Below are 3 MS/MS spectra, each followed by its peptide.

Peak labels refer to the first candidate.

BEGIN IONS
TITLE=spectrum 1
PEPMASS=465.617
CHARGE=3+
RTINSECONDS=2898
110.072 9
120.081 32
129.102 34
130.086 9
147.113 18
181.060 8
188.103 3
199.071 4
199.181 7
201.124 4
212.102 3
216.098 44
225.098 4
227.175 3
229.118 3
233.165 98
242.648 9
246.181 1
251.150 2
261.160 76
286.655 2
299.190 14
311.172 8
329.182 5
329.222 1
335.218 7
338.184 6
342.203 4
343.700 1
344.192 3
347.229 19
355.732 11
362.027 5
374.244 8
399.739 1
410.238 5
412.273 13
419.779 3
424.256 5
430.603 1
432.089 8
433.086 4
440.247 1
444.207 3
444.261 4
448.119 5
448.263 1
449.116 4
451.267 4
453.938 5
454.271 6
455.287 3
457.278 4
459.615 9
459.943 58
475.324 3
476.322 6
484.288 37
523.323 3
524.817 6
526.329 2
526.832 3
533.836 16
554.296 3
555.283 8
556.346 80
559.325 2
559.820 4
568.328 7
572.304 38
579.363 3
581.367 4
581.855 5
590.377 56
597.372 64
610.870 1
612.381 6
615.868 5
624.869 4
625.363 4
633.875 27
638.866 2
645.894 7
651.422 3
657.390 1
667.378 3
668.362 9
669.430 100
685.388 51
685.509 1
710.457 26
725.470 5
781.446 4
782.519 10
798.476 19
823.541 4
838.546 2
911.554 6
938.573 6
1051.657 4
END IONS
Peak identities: y1 147.113; y3 347.229; y4 484.288; y4^2 242.648; y5 597.372; y5^2 299.190; y6 710.457; y6^2 355.732; y7 823.541; y7^2 412.273; y8 938.573; y9 1051.657; y9^2 526.329; y11^2 633.875; b3 344.192; b4 457.278; b5 572.304; b5^2 286.655; b6 685.388; b7 798.476; b7^2 399.739; b8 911.554; b9^2 524.817; b10^2 568.328; b11^2 624.869; y1-18 129.102; y1-17 130.086; y3-18 329.222; y5-18 579.363; y11-17^2 625.363; b4-17 440.247; b5-18 554.296; b5-17 555.283; b6-18 667.378; b6-17 668.362; b7-17 781.446; b10-18^2 559.325; b11-18^2 615.868; a6 657.390; precursor-18^3 459.615; precursor-17^3 459.943; int(SQ-28) 188.103; int(II-28) 199.181; int(SL) 201.124; int(SQ) 216.098; int(HS) 225.098; int(II) 227.175; int(LD) 229.118; int(IH) 251.150; int(SQL-18) 311.172; int(SQL) 329.182; int(IHS) 338.184; int(LDI) 342.203; int(SQLD) 444.207; int(IIHS) 451.267; int(LDII) 455.287; imm(H) 110.072; y9^2 iso1 526.832
Peptide candidates: {"KSQLDIIIHSLK": 0.99}
Organism: Homo sapiens | Neutral mass: 1393.829 Da

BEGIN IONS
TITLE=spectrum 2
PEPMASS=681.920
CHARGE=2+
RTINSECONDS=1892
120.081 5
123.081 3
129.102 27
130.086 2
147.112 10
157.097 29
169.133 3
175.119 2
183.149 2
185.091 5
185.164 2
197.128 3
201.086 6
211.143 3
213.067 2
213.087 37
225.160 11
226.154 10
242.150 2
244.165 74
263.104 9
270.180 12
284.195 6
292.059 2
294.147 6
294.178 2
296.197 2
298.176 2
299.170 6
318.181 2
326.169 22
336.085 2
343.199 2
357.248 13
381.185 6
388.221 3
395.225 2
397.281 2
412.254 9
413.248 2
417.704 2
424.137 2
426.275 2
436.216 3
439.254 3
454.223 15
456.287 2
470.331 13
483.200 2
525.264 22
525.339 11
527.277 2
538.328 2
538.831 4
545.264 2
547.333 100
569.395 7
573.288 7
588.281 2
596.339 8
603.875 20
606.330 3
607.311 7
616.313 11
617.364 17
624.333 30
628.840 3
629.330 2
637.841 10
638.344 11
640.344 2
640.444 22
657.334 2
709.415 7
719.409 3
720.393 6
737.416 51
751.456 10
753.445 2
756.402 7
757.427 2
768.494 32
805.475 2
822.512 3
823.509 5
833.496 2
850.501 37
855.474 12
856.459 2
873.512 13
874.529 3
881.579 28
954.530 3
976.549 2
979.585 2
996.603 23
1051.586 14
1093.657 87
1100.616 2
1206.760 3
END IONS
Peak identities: y1 147.112; y2 244.165; y3 357.248; y4 470.331; y5 569.395; y7 768.494; y8 881.579; y9 996.603; y10 1093.657; y10^2 547.333; y11^2 603.875; b2 157.097; b3 270.180; y1-17 130.086; y2-18 226.154; y9-17 979.585; a2 129.102; int(LP-28) 183.149; int(PN[Deamidated]-28) 185.091; int(LP) 211.143; int(PN[Deamidated]) 213.087; int(IQ) 242.150; int(AVL) 284.195; int(QAV) 299.170; int(LPN[Deamidated]) 326.169; int(AVLL) 397.281; int(IQAV) 412.254; int(LPN[Deamidated]I) 439.254; int(PN[Deamidated]IQA) 525.264; int(PN[Deamidated]IQAV) 624.333
Peptide candidates: {"GVLPN[Deamidated]IQAVLLPK": 0.99}
Neutral mass: 1361.825 Da

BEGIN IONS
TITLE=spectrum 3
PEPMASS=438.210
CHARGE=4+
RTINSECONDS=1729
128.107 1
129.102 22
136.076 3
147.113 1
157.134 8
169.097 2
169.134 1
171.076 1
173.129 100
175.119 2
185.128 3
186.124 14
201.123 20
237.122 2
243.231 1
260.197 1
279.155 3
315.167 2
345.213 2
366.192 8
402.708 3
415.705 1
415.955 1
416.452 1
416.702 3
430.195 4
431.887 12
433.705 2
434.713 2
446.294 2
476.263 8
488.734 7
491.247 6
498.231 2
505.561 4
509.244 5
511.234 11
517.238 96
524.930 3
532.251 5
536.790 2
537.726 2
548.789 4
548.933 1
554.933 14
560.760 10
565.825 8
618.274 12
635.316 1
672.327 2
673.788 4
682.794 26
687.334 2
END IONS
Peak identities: y1 175.119; y4 476.263; y7^2 402.708; y9^2 488.734; y10^2 532.251; y11^2 560.760; y12^2 618.274; y13^2 682.794; y14^3 498.231; y15^3 517.238; y16^3 554.933; y16^4 416.452; b2 201.123; b7 687.334; y13-18^2 673.788; a2 173.129; precursor-18^4 433.705; int(GK) 186.124; int(GKE) 315.167; int(GKED) 430.195
Peptide candidates: {"SLGKEDGSGDRGDGPFR": 0.99}
Organism: Homo sapiens | Neutral mass: 1748.811 Da

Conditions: Species: Homo sapiens. Frag. method: HCD.